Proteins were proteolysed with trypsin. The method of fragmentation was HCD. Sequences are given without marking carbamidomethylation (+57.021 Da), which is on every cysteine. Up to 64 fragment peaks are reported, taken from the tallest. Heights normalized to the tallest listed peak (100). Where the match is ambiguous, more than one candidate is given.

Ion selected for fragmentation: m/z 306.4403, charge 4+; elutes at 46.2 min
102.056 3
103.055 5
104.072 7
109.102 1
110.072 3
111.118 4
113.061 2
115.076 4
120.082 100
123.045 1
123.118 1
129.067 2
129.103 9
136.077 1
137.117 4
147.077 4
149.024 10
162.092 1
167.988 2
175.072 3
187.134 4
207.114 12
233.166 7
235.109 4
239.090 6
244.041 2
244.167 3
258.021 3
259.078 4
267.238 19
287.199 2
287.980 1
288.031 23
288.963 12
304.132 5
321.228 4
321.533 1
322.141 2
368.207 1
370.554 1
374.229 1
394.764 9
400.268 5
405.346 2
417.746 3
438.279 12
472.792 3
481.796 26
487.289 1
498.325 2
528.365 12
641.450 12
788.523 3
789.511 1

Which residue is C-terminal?
K (lysine).

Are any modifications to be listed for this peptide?
None.

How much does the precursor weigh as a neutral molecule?
Using (m/z − 1.00728) × 4, the mass is 1221.732 Da.

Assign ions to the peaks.
- 120.082: Imm-F
- 481.796: y8(2+)
- 641.450: y5
- 207.114: int FS-CO
- 528.365: y4
- 438.279: y7(2+)
- 394.764: y6(2+)
- 129.103: y1-H2O
- 233.166: a2
- 400.268: y3
- 304.132: int FSS-H2O
- 147.077: int SS-CO
- 321.228: y5(2+)
- 235.109: int FS
- 244.167: y2
- 788.523: y6
- 472.792: y8-H2O(2+)
- 175.072: int SS
- 322.141: int FSS
- 370.554: y9(3+)
- 321.533: y8(3+)

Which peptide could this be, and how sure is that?
LFSSFLKRPK (prob. 99%)